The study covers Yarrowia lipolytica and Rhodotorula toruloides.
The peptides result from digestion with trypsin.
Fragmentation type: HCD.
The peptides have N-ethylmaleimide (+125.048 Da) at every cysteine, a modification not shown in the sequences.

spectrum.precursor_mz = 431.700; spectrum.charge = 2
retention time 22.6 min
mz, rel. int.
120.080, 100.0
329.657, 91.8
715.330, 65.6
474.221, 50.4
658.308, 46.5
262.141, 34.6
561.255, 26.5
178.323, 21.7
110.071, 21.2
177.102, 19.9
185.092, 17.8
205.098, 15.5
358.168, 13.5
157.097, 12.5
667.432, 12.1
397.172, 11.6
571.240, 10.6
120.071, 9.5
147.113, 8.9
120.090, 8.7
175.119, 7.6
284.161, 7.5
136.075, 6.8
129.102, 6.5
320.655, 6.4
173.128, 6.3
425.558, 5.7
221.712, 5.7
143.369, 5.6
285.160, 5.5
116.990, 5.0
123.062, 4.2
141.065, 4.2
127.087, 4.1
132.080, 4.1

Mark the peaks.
{"imm(F)": 120.080, "y1-H2O": 129.102, "y1": 147.113, "int PS-CO": 157.097, "a2": 177.102, "int PS": 185.092, "b2": 205.098, "y2": 262.141, "y6-H2O^2+": 320.655, "y6^2+": 329.657, "y7^2+": 358.168, "int PSPD": 397.172, "y4": 474.221, "y5": 561.255, "y6": 658.308, "y7": 715.330}

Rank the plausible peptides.
FGPSPDDK
ID confidence: 99%

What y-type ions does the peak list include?
y1, y2, y4, y5, y6 and y7.

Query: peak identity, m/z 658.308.
The peak at m/z 658.308 is the ion y6, which here means the last 6 residues (PSPDDK), charge 1+.